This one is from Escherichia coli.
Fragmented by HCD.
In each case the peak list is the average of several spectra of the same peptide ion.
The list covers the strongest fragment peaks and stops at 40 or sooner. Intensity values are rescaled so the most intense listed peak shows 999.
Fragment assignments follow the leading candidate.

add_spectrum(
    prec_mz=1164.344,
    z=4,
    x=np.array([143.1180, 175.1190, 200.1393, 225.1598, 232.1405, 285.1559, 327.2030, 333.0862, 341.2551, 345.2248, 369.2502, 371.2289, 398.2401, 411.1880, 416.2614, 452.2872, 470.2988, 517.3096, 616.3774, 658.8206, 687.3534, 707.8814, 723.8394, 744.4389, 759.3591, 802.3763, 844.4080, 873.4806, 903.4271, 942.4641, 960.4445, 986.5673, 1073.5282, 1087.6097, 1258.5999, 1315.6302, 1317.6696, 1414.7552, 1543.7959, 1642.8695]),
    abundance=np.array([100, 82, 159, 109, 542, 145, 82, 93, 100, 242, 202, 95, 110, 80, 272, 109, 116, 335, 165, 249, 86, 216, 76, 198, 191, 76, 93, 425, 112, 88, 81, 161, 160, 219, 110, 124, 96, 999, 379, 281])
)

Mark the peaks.
143.1180 a2 | 175.1190 y1 | 232.1405 y2 | 285.1559 internal-GIN | 327.2030 internal-NIV | 333.0862 internal-GC(cam)D | 341.2551 a4 | 345.2248 y3 | 369.2502 b4 | 371.2289 internal-AVVT | 398.2401 internal-GINI | 416.2614 y4 | 452.2872 b5-H2O | 470.2988 b5 | 517.3096 y5 | 616.3774 y6 | 687.3534 b7 | 707.8814 y13^2+ | 744.4389 y7 | 802.3763 b8 | 873.4806 y8 | 903.4271 b9 | 960.4445 b10 | 986.5673 y9 | 1073.5282 b11 | 1087.6097 y10 | 1258.5999 b13 | 1315.6302 b14 | 1414.7552 y13 | 1543.7959 y14 | 1642.8695 y15

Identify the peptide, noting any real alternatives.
{"VAVVTGC(cam)DTGLGQGMALGLAQAGC(cam)DIVGINIVEPTETIEQVTALGR": 0.99}

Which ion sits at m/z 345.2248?
The ion observed at m/z 345.2248 is y3. It represents the last 3 residues (LGR), charge 1+.